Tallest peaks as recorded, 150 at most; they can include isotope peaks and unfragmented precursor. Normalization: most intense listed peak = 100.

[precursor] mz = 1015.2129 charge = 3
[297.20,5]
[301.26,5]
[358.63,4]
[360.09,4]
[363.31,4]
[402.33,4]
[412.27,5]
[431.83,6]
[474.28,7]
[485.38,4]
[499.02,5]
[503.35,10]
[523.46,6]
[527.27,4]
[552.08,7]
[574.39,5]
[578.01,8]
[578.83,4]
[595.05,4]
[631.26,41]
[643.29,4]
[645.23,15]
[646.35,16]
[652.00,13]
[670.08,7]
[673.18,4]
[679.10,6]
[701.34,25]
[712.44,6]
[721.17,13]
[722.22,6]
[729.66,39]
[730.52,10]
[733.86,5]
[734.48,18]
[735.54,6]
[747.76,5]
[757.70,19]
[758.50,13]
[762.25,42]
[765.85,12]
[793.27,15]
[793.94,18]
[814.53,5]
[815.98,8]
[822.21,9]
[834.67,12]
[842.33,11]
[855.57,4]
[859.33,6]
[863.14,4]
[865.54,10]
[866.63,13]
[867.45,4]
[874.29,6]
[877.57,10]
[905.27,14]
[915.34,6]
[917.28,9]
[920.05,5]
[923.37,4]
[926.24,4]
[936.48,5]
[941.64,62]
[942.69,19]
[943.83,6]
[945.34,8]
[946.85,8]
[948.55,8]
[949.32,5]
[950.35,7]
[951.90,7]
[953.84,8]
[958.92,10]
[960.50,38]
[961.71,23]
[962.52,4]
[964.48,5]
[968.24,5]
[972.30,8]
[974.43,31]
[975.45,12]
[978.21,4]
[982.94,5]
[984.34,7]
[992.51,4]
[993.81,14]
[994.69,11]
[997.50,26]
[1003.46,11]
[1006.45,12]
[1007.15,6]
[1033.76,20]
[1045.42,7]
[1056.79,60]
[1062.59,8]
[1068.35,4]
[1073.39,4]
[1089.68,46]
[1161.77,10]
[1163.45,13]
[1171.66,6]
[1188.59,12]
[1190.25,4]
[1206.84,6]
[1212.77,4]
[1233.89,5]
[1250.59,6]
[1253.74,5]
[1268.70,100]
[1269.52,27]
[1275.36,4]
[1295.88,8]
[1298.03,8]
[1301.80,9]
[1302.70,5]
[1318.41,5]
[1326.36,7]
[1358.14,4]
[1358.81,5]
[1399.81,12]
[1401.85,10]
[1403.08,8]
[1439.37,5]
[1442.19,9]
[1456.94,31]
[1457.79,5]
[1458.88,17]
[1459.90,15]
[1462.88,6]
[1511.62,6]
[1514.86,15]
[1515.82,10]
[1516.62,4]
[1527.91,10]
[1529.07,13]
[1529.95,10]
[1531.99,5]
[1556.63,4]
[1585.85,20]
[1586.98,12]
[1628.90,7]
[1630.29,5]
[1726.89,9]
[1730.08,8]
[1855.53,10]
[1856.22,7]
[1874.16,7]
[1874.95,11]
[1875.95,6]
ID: (tmt)-SVAQQAETEEVIAPQATTPAIDTSK(tmt) (90%)
Error: +1.4 ppm; Matched intensity: 19%; Backbone bonds with an ion: 8 of 24; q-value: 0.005; Protein match: Centromere/microtubule-binding protein cbf5 (PAPYR_3224, A0ABQ8UN45); Measured neutral mass: 3042.617 Da; Residues whose order the peaks leave open: S1-A6, E7-E10, Q15-A16, P19-K25
Explained peaks:
y7: 960.50
y12: 1458.88
y12++: 729.66
y13++: 765.85
y14++: 822.21
b6: 814.53
b10++: 652.00
b11: 1401.85
b12: 1514.86
b13: 1585.85
b14++: 842.33
b16++: 941.64
y12-H2O++: 721.17
b18-H2O++: 1033.76
y12 isotope: 1459.90
b12 isotope: 1515.82
b13 isotope: 1586.98

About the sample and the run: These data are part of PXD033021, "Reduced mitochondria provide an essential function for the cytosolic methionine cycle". In terms of species, the sample is from Paratrimastix pyriformis. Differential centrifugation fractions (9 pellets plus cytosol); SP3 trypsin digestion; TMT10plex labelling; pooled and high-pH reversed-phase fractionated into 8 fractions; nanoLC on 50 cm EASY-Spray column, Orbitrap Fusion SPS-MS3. The sample: material: cells; tmt channels: differential centrifugation subcellular fractions (LOPIT). The digesting enzyme was trypsin. Measured on Orbitrap Fusion (CID). The fragment scans are low resolution (about ±0.5 m/z).